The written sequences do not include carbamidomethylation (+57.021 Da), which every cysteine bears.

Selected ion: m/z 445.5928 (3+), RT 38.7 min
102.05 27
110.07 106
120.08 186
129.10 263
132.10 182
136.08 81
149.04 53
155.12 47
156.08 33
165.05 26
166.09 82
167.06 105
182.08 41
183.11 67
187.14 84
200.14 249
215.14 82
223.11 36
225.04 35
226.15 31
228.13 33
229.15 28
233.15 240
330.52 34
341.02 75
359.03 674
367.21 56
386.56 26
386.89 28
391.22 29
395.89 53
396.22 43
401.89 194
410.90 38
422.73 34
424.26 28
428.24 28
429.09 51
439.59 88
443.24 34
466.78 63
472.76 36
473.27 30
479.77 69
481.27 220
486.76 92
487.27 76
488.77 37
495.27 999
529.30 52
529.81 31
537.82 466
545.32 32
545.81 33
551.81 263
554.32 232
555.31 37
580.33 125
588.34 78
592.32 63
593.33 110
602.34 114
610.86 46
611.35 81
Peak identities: 110.07 -> Imm-H; 132.10 -> y1; 200.14 -> a2; 215.14 -> y2-H2O; 228.13 -> b2; 233.15 -> y2; 391.22 -> b7++; 439.59 -> p-H2O+++; 486.76 -> b9-NH3++; 495.27 -> b9++; 545.32 -> y10-H2O++; 545.81 -> y10-NH3++; 551.81 -> b10++; 593.33 -> b11-H2O++; 602.34 -> b11++; 610.86 -> y11++
Shortlist:
#1 NLPRGSRAHITL (prob. 99%)
Mods: none
Intensity explained: 38%
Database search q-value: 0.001

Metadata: Sample: Homo sapiens. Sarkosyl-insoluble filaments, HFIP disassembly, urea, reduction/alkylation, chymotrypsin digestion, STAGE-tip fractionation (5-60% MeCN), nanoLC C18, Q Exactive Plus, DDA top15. The sample: material: prefrontal cortex, sarkosyl-insoluble filament extract; clinical group: FTLD-TDP type C; extract: sarkosyl-insoluble, chymotrypsin digest; fraction: 4. Enzyme used for proteolysis: chymotrypsin. The spectra come from Q Exactive Plus, and fragmentation was by HCD.